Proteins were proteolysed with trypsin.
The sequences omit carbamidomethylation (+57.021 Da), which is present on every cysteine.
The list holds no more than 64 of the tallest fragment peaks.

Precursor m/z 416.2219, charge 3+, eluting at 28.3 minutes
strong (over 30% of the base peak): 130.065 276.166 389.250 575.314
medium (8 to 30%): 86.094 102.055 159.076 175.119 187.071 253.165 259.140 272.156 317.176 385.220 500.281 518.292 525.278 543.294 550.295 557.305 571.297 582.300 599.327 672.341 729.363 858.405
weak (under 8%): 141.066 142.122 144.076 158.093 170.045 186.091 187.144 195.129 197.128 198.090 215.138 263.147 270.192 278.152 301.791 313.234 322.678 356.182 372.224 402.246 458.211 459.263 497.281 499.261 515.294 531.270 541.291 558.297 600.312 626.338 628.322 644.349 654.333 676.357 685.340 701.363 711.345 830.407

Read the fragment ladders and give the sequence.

The precursor ion at m/z 416.2219 carries charge 3+, so its neutral mass is 1245.644 Da.

y ions, from the C-terminus, starting at water plus a proton (19.018):
y1 175.119: +156.101 = R
y2 276.166: +101.047 = T
y3 389.250: +113.084 = L/I
y4 518.292: +129.042 = E
y5 575.314: +57.022 = G
y6 676.357: +101.043 = T
From the final y ion to the full peptide (MH+): 570.29 = residues left unassigned

b series, read from the N-terminus, starting from a proton (1.007):
b2 270.192: +269.185 = maybe L/I + R; order not shown
b3 385.220: +115.028 = D
b4 571.297: +186.077 = W
b5 672.341: +101.044 = T
b6 729.363: +57.022 = G
b7 858.405: +129.042 = E
Between the last b ion and the whole peptide (MH+ - H2O): 370.24 = residues left unassigned

What the steps support is [269.185 Da]DWTGELTR; they leave the rest open. L is written for L/I.

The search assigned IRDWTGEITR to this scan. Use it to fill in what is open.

- IR: calculated 269.185, observed 269.185
Peptide mass: 1245.647 Da (calculated).

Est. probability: 99%
Fragment matches:
m/z 175.12: y1
m/z 276.17: y2
m/z 389.25: y3
m/z 195.13: y3²⁺
m/z 518.29: y4
m/z 575.31: y5
m/z 676.36: y6
m/z 270.19: b2
m/z 385.22: b3
m/z 571.30: b4
m/z 672.34: b5
m/z 729.36: b6
m/z 858.41: b7
m/z 158.09: y1-NH3
m/z 259.14: y2-NH3
m/z 372.22: y3-NH3
m/z 500.28: y4-H2O
m/z 557.31: y5-H2O
m/z 253.17: b2-NH3
m/z 654.33: b5-H2O
m/z 356.18: b6-H2O²⁺
m/z 644.35: a5
m/z 141.07: internal TG-H2O
m/z 159.08: internal TG
m/z 187.07: internal GE
m/z 187.14: internal IT-CO
m/z 197.13: internal IT-H2O
m/z 215.14: internal IT
m/z 458.21: internal RDW
m/z 86.09: immonium L/I
m/z 102.06: immonium E